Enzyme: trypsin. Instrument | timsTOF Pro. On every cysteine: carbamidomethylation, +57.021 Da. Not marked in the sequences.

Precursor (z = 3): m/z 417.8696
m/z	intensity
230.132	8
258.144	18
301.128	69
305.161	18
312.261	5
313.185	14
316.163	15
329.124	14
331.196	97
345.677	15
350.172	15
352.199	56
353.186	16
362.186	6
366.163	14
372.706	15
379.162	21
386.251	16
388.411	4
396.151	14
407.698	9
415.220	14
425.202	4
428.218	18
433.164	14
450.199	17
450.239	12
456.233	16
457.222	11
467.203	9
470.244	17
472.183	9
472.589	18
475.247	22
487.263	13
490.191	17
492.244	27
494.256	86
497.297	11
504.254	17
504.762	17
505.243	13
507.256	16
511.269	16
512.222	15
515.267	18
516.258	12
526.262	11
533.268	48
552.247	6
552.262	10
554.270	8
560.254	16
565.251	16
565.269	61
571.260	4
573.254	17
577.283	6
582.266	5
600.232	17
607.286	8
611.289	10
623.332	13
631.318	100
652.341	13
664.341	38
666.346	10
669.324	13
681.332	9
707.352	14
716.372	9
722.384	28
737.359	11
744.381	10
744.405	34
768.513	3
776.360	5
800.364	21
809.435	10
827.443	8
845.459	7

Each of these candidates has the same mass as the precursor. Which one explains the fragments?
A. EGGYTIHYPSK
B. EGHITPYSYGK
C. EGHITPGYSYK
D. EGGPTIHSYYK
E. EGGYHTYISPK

A, sequence EGGYTIHYPSK.

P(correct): 0.99
Interpreted peaks:
y3-H2O 313.185
y5²⁺ 316.163
y3 331.196
internal TIH 352.199
y6²⁺ 372.706
internal GGYT 379.162
b5-H2O 490.191
y4 494.256
y8²⁺ 504.762
internal IHYP 511.269
y9²⁺ 533.268
y5 631.318
y6 744.405
y7-H2O 827.443
y7 845.459